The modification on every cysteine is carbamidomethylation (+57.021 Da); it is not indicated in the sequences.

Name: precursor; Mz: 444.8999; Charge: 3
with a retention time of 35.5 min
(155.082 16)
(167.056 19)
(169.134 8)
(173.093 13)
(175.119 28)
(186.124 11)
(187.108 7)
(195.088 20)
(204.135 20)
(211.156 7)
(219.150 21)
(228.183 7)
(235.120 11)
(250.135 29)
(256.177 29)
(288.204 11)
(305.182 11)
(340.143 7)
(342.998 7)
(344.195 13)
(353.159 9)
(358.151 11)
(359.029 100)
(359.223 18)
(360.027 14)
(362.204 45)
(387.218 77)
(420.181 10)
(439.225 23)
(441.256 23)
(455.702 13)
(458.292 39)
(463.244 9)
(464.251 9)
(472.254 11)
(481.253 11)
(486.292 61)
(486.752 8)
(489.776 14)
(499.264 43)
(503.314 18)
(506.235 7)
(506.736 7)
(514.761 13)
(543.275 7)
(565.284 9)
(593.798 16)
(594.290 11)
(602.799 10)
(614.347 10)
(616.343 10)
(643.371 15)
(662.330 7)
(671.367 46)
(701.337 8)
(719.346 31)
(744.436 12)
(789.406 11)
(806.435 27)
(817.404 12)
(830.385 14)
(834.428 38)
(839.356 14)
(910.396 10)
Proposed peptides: {"RVMVQGYHGTGK": "99%"}
Theoretical neutral mass: 1331.6768 Da
Bonds covered: 10 of 11
Protein match: Cobaltochelatase subunit CobS (SPO2853, Q5LPJ5)
Neutral mass: 1331.678 Da
Stretches of unproven order: R1-V2
Peak labels: 387.218 = b3, 486.292 = b4, 671.367 = b6, 362.204 = y4, 499.264 = y5, 458.292 = a4, 834.428 = b7, 719.346 = y7, 256.177 = b2, 250.135 = y5²⁺, 806.435 = a7, 439.225 = parent-NH3³⁺, 195.088 = internal HG, 204.135 = y2, 359.223 = a3, 593.798 = b11²⁺, 643.371 = a6, 830.385 = y8-NH3, 514.761 = b9²⁺, 344.195 = y4-H2O, 173.093 = y4-NH3²⁺, 817.404 = b7-NH3, 358.151 = internal GYH, 305.182 = y3, 186.124 = y2-H2O, 481.253 = y5-H2O, 614.347 = b5, 353.159 = internal HGTG, 565.284 = b10²⁺, 701.337 = y7-H2O, 662.330 = y6, 187.108 = y2-NH3, 228.183 = a2

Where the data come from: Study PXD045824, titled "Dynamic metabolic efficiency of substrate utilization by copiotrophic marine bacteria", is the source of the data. Organisms in this study: Alteromonas macleodii and Ruegeria pomeroyi DSS-3. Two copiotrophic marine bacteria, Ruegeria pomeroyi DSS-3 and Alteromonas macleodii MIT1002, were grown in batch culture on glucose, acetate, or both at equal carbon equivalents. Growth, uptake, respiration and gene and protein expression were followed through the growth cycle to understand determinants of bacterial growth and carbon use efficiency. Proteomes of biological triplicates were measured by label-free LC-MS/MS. Recorded for this sample: strain: DSS-3; material: cells; medium: acetate. Protein cleavage by trypsin. The data come from Orbitrap Fusion.